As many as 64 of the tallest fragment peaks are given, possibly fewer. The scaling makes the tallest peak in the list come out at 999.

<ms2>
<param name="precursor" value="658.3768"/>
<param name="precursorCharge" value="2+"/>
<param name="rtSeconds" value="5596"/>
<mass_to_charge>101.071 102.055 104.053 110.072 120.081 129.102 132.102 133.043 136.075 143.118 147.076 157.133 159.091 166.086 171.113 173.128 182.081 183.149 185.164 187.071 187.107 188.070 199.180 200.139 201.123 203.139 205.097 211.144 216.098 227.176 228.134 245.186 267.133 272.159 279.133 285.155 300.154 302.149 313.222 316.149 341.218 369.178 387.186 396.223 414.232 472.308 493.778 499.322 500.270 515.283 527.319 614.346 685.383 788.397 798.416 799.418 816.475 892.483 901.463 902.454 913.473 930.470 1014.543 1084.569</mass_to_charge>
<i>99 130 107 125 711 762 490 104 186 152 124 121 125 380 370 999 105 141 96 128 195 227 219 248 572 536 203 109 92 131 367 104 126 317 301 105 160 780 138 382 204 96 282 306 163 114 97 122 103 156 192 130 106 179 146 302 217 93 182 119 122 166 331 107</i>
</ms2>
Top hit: SLDALSKEGIVAL (almost certain, 99%)
Calculated monoisotopic mass: 1314.7395 Da
Error: -0.3 ppm
Intensity explained: 35%
Cleavages seen: 9 of 12
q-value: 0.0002
Protein match: T-complex protein 1 subunit zeta (CCT6A, P40227)
Taxon: Homo sapiens
Precursor neutral mass: 1314.739 Da
Residues whose order the peaks leave open: S1-L2, S6-E8
Peak assignments:
a2 173.128
b2 201.123
y2 203.139
y1 132.102
b3 316.149
b10 1014.543
ALS internal 272.159
b4 387.186
y8 816.475
GIVA internal 341.218
b9 901.463
LDA internal 300.154
E immonium 102.055
y5 472.308
b5 500.270
b4-H2O 369.178

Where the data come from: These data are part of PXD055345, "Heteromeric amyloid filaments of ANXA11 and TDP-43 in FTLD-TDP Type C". The sample was prepared from Homo sapiens. Sample details: material: prefrontal cortex, sarkosyl-insoluble filament extract; clinical group: FTLD-TDP type C; extract: sarkosyl-insoluble, chymotrypsin digest; fraction: 4. Digestion enzyme: chymotrypsin. Precursors were fragmented using HCD; instrument: Q Exactive Plus.